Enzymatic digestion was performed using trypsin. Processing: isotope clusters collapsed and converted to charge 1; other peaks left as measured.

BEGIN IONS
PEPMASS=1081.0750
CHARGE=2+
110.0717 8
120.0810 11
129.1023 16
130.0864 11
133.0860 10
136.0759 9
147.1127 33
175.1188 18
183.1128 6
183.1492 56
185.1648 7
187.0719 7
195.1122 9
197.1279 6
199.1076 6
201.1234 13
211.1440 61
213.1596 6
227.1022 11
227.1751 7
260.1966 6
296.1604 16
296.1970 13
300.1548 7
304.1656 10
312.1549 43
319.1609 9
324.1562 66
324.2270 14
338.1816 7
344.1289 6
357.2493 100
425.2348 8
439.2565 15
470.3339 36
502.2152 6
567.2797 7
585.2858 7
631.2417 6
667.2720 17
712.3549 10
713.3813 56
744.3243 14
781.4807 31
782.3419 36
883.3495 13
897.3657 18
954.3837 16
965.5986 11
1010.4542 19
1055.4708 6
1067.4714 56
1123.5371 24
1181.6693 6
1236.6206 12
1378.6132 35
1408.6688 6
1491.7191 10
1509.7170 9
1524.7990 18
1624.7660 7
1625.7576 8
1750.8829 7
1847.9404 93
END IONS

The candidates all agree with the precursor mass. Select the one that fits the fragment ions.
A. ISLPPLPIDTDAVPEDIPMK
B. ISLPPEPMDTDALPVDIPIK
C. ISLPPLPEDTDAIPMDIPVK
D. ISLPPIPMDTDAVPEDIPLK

ISLPPEPMDTDALPVDIPIK, option B.

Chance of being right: 0.99
Peaks accounted for: [(147.1127, "y_1"), (260.1966, "y_2"), (357.2493, "y_3"), (470.3339, "y_4"), (781.4807, "y_7"), (965.5986, "y_9"), (1181.6693, "y_11"), (1524.7990, "y_14"), (1750.8829, "y_16"), (1847.9404, "y_17"), (201.1234, "b_2"), (129.1023, "y_1-H2O"), (130.0864, "y_1-NH3"), (183.1128, "b_2-H2O"), (296.1970, "b_3-H2O"), (300.1548, "int. DAL"), (312.1549, "int. PVD"), (324.1562, "int. PPE"), (324.2270, "int. IPI"), (344.1289, "int. PMD"), (439.2565, "int. DIPI"), (631.2417, "int. PMDTDA"), (667.2720, "int. PPEPMD")]